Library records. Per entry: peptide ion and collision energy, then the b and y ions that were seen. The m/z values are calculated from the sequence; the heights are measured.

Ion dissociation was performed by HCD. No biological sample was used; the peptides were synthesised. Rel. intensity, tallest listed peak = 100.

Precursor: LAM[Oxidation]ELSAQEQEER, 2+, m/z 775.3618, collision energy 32
175.119 8 y1
185.128 7 b2
304.162 10 y2
332.164 13 b3
409.686 1 y6(2+)
433.204 10 y3
461.206 18 b4
545.262 1 y9(2+)
561.263 11 y4
574.291 4 b5
661.323 1 b6
683.301 2 y11(2+)
690.305 14 y5
818.364 21 y6
889.401 35 y7
976.433 100 y8
1089.517 37 y9
1218.560 33 y10
1365.595 3 y11
1436.632 1 y12

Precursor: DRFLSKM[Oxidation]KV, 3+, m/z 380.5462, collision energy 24
118.086 23 y1
246.181 5 y2
261.159 9 y4(2+)
272.135 20 b2
304.675 17 y5(2+)
310.164 4 b5(2+)
361.217 3 y6(2+)
393.217 30 y3
419.204 100 b3
434.752 2 y7(2+)
447.729 5 b7(2+)
511.776 79 b8(2+)
532.288 54 b4
608.344 36 y5
619.320 29 b5
747.415 23 b6
894.450 5 b7

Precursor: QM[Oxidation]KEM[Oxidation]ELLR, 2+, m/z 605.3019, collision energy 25
175.119 65 y1
276.101 55 b2
288.203 24 y2
401.287 42 y3
467.755 52 y7(2+)
530.330 26 y4
533.239 9 b4
541.273 33 y8(2+)
677.365 38 y5
806.408 74 y6
809.317 8 b6
934.503 100 y7

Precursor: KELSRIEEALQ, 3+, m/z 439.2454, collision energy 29
147.076 61 y1
258.145 1 b2
260.160 4 y2
307.685 1 b5(2+)
364.227 1 b6(2+)
371.229 1 b3
428.748 5 b7(2+)
493.269 21 b8(2+)
528.788 100 b9(2+)
529.796 12 y9(2+)
585.330 34 b10(2+)
614.362 1 b5
727.446 1 b6
856.489 1 b7
985.531 3 b8
1056.568 15 b9
1058.584 2 y9